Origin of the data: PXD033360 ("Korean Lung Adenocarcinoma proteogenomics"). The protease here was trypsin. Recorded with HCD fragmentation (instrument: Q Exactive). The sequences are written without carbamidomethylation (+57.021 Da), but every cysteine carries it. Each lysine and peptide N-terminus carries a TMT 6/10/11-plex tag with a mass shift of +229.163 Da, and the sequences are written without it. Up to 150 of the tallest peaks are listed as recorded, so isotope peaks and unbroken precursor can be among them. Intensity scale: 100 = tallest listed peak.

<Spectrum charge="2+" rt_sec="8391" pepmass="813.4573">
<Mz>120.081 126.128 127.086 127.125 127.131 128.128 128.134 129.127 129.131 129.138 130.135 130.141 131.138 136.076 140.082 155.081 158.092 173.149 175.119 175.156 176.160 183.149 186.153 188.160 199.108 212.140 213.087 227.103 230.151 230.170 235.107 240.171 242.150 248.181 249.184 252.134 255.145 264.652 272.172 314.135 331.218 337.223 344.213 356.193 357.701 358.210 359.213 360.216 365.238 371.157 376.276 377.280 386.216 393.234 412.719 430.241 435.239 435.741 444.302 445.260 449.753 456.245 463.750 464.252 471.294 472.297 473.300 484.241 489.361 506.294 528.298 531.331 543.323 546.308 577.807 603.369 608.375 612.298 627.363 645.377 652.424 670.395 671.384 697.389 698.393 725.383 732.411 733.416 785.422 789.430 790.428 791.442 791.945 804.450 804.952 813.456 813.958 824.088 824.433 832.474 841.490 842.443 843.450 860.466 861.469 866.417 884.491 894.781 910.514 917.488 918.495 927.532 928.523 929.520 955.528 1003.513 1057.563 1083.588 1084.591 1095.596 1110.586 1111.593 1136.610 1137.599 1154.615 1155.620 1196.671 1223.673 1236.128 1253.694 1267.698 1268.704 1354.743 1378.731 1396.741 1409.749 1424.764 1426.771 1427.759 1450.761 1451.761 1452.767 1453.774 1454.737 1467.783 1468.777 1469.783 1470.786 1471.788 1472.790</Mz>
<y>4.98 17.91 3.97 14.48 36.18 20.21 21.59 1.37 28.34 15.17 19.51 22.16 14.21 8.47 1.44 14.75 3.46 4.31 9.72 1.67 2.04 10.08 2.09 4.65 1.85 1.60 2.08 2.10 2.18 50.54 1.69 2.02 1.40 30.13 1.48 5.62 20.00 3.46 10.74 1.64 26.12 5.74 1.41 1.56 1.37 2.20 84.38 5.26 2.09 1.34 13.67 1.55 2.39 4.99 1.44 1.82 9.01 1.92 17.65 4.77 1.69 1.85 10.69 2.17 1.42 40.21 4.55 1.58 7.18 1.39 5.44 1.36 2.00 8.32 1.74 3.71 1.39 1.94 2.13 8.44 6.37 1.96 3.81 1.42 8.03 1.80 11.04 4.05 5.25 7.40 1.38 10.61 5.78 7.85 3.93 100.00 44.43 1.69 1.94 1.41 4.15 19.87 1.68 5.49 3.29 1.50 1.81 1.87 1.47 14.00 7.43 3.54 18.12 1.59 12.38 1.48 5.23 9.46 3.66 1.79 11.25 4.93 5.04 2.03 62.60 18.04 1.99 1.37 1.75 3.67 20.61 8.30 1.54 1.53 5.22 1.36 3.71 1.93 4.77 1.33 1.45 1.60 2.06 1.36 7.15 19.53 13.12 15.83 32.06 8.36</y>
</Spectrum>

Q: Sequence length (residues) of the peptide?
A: Its length is 13 residues.

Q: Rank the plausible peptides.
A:
  ELPESGIQLGTPR - very strong, 99%

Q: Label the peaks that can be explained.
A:
mz,ion
126.128,reporter
127.125,reporter
127.131,reporter
128.128,reporter
128.134,reporter
129.127,reporter
129.131,reporter
129.138,reporter
130.135,reporter
130.141,reporter
131.138,reporter
158.092,y1-17
175.119,y1
199.108,internal TP
227.103,internal PE
230.170,intact tag
242.150,internal IQ
255.145,y2-17
272.172,y2
314.135,internal PES
331.218,a1
356.193,y3-17
359.213,b1
360.216,b1 iso1
371.157,internal PESG
430.241,y4
444.302,a2
472.297,b2
473.300,b2 iso1
484.241,internal PESGI
543.323,y5
577.807,y11^2
612.298,internal PESGIQ
670.395,a4
671.384,y6
698.393,b4
785.422,b5
804.450,parent-18^2
804.952,parent-18^2 iso1
813.456,parent^2
813.958,parent^2 iso1
824.433,b6-18
841.490,y8
842.443,b6
843.450,b6 iso1
910.514,y9-18
927.532,a7
928.523,y9
929.520,y9 iso1
955.528,b7
1057.563,y10
1083.588,b8
1084.591,b8 iso1
1136.610,y11-18
1137.599,y11-17
1154.615,y11
1155.620,y11 iso1
1196.671,b9
1253.694,b10
1267.698,y12
1268.704,y12 iso1
1354.743,b11

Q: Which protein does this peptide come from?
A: Translation initiation factor eIF2B subunit delta (EIF2B4, Q9UI10), residues 76 to 88.